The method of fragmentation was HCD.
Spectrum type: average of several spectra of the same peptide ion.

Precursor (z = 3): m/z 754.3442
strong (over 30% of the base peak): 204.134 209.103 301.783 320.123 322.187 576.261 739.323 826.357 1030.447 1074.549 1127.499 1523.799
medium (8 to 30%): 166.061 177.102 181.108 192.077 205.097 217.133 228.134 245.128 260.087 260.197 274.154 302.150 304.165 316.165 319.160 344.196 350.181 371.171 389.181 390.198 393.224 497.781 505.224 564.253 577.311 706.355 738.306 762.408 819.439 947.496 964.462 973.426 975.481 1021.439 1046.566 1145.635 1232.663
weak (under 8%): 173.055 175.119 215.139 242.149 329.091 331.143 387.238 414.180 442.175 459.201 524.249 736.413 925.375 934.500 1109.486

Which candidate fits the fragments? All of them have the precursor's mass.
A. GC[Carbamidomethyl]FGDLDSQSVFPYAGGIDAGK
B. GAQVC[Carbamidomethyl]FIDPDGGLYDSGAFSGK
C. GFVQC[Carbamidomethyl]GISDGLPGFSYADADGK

Option C.

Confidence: very strong, 99%
Matched peaks: y2 204.134 | y3 319.160 | y4 390.198 | y5 505.224 | y6 576.261 | y7 739.323 | y8 826.357 | y9 973.426 | y10 1030.447 | y11 1127.499 | y11^2+ 564.253 | b2 205.097 | b3 304.165 | b10 1021.439 | y11-H2O 1109.486 | a2 177.102 | SDG internal 260.087 | PGF internal 302.150 | C[Carbamidomethyl]GI internal 331.143 | PGFS internal 389.181 | QC[Carbamidomethyl]GI internal 459.201